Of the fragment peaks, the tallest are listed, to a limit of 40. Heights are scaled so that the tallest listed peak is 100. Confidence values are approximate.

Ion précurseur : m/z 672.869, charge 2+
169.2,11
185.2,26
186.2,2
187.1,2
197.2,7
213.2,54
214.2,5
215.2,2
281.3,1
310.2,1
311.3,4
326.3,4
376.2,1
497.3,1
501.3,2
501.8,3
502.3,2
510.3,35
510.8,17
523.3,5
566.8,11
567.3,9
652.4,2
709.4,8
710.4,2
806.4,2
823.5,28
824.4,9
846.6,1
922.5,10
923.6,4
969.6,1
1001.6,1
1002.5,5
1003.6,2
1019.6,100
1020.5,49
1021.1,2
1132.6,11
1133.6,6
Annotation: 376.2 -> y3+; 523.3 -> y4+; 652.4 -> y5+; 709.4 -> y6+; 823.5 -> y7+; 922.5 -> y8+; 1019.6 -> y9+; 510.3 -> y9++; 1132.6 -> y10+; 566.8 -> y10++; 213.2 -> b2+; 326.3 -> b3+; 969.6 -> b9+; 1001.6 -> y9-H2O+; 1002.5 -> y9-NH3+; 185.2 -> a2+; 710.4 -> y6+ 13C; 824.4 -> y7+ 13C; 923.6 -> y8+ 13C; 1003.6 -> y9-NH3+ 13C; 1020.5 -> y9+ 13C; 1133.6 -> y10+ 13C
Proposed sequence: VIIPVNGEFSNR
Confidence: 0.99
Alternatives: nothing close
PTMs: none | Calculated monoisotopic mass: 1343.7197 Da | Bond coverage: 8 of 11 | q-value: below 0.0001 | Source protein: Serine--pyruvate transaminase (Nmar_1731, A9A2V0) | Residues the ladder does not order: V1-I2, S10-R12

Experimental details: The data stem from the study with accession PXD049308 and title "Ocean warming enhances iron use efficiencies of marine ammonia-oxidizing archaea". Sample source (organism): Nitrosopumilus maritimus SCM1. Recorded for this sample: strain: SCM1; material: whole cells; medium: trace metal clean medium with 1 mM ammonia. The protease used was trypsin. Spectra from Orbitrap Fusion. Fragment tolerance: 0.5 m/z.